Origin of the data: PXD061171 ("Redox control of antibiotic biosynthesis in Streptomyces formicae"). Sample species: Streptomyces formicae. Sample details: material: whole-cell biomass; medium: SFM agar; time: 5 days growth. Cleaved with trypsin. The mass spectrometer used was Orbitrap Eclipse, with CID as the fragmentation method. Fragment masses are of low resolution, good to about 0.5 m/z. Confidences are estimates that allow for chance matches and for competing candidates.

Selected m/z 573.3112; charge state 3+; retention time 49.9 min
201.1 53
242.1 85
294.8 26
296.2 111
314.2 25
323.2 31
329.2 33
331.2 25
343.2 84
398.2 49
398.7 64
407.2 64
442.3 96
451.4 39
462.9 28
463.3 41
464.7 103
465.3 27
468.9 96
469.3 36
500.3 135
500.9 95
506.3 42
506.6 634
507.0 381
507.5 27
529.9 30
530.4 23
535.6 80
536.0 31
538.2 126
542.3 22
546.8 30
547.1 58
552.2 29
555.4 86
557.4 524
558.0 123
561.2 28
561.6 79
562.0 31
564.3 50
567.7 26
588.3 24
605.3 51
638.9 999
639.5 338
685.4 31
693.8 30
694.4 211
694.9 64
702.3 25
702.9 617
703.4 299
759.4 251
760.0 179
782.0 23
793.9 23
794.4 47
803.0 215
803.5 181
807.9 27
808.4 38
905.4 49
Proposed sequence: ISIQYNADQPHK(+304.21), almost certain, 99%
Formula: C70[13C]7H121N19[15N]2O23
Intensity explained: 53%
Organism: Streptomyces formicae
Observed mass: 1716.912 Da
Peak assignments: 638.9 y8 2+ | 506.6 y10 3+ | 702.9 y9 2+ | 557.4 y7 2+ | 759.4 y10 2+ | 803.0 y11 2+ | 500.3 y6 2+ | 296.2 b3-H2O | 464.7 y5 2+ | 442.3 b4 | 343.2 y3 2+ | 201.1 b2 | 605.3 b5 | 905.4 b8 | 451.4 y1 | 685.4 y3 | 314.2 b3